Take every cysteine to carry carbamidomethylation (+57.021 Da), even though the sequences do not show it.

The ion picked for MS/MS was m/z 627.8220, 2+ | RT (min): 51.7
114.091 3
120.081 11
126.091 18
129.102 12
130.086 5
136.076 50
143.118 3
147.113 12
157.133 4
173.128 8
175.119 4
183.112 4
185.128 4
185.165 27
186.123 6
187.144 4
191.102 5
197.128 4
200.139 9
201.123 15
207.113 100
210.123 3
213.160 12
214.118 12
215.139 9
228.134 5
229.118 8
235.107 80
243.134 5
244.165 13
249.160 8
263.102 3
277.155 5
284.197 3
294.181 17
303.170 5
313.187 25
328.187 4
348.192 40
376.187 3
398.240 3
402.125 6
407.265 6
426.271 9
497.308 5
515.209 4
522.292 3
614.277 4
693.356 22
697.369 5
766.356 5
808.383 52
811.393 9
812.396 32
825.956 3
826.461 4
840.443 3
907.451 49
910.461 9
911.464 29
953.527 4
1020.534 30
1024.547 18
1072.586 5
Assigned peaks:
mz,ion
147.113,y1 +K
294.181,y2 +F
407.265,y3 +I
522.292,y4 +D
693.356,y6 +GN
808.383,y7 +N[+0.9840]
907.451,y8 +V
1020.534,y9 +L
235.107,b2 +AY
348.192,b3 +L
129.102,y1-H2O
130.086,y1-NH3
277.155,y2-NH3
207.113,a2
185.165,int(LV-CO)
201.123,int(DI-CO)
213.160,int(LV)
229.118,int(DI)
328.187,int(LVN[+0.9840])
376.187,int(DIF)
402.125,int(N[+0.9840]GND)
120.081,F immonium
136.076,Y immonium
Proposed sequence: AYLVN[+0.9840]GNDIFK (0.99)
Mods: deamidation on N5; Chemical formula: C58H87N13O18; Calculated mass: 1253.6292 Da; Matched intensity: 64%; Backbone bonds with an ion: 8 of 10; Neutral mass: 1253.629 Da; Order not shown by the fragments: A1-Y2, G6-N7

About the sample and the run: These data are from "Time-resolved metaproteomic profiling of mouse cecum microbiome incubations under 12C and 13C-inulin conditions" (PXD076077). Digest: trypsin. Recorded with HCD fragmentation (instrument: Orbitrap Fusion).